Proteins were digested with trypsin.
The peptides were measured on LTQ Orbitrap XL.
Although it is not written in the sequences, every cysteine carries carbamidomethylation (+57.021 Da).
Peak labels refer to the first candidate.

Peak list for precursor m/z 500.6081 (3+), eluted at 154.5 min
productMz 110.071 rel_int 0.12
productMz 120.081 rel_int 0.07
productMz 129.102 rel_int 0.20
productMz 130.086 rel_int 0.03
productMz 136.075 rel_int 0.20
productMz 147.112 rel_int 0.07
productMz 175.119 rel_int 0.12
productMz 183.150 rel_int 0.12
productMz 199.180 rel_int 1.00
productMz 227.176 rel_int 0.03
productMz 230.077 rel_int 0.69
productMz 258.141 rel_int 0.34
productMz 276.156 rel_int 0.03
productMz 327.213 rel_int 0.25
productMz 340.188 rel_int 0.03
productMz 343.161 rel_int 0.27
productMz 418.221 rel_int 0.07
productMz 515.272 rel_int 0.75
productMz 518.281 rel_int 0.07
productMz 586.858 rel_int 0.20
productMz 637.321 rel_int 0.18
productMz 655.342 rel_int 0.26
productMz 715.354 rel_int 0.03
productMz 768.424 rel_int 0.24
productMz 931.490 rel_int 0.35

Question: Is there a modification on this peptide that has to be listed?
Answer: None.

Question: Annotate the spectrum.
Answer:
* 147.112 = y1
* 276.156 = y2
* 518.281 = y4
* 655.342 = y5
* 768.424 = y6
* 931.490 = y7
* 637.321 = y10^2
* 227.176 = b2
* 129.102 = y1-18
* 130.086 = y1-17
* 258.141 = y2-18
* 199.180 = a2
* 230.077 = int(DN)
* 343.161 = int(IDN)
* 110.071 = Imm-H
* 136.075 = Imm-Y

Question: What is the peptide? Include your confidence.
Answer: LIDNLYLHLEEK
Chance of being right: 99%
Further peaks fit a co-eluting peptide: RAVPPAKLPLELAEPGWR (4+, m/z 500.79): y1 175.119, b3 327.213, y3 418.221, y4 515.272, y6 715.354